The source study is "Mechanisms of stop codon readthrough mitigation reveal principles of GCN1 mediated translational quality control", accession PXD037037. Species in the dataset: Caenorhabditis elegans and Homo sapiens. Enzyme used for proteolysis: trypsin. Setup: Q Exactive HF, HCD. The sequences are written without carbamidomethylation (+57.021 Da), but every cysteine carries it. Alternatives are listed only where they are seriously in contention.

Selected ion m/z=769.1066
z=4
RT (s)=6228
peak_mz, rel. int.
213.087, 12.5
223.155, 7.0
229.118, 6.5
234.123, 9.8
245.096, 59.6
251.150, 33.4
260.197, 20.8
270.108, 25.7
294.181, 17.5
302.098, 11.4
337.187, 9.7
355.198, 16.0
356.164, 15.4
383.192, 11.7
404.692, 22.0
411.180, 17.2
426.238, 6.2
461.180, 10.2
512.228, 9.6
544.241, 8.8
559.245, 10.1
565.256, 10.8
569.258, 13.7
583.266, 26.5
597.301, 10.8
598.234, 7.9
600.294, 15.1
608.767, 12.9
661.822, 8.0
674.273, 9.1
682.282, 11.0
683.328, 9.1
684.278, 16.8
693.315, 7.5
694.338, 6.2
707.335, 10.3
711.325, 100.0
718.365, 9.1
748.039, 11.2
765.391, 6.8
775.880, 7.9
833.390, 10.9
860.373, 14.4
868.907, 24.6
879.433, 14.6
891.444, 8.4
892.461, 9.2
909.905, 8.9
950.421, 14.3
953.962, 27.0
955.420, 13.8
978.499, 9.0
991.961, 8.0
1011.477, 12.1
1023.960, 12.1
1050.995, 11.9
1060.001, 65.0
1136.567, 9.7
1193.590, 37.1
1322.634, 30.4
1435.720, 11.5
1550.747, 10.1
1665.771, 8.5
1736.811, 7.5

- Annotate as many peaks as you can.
  213.087 is int. PD, 223.155 is a2, 229.118 is int. DI, 245.096 is int. PM(ox), 251.150 is b2, 270.108 is int. PDG, 294.181 is y2, 302.098 is int. ADD, 356.164 is b6(2+), 383.192 is int. PDGL, 404.692 is b7(2+), 411.180 is b3, 461.180 is int. CTAQ, 512.228 is b4, 565.256 is b5-H2O, 569.258 is int. PDGLAD, 583.266 is b5, 597.301 is y11(2+), 661.822 is y12(2+), 683.328 is a6, 693.315 is b6-H2O, 711.325 is b6, 718.365 is y13(2+), 765.391 is y6, 775.880 is y14(2+), 833.390 is y15(2+), 868.907 is y16(2+), 879.433 is y7, 953.962 is y18(2+), 955.420 is b8, 978.499 is y8, 1011.477 is y19(2+), 1050.995 is y20-H2O(2+), 1060.001 is y20(2+), 1136.567 is y10, 1193.590 is y11, 1322.634 is y12, 1435.720 is y13, 1550.747 is y14, 1665.771 is y15, 1736.811 is y16

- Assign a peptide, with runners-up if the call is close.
  1. LHCTAQPM(ox)PDGLADDIEGGTVNARDEFK (almost certain, 99%)

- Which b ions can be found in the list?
  b2, b3, b4, b5, b6, b7 and b8.

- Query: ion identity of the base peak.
  The annotation at m/z 711.325 is b6, which stands for the first 6 residues (LHCTAQ), charge 1+.

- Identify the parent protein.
  Elongation factor 2 (eef-2, P29691, Caenorhabditis elegans), residues 596 to 623.

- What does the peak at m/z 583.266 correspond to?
  What appears at m/z 583.266 is b5, namely the first 5 residues (LHCTA), charge 1+.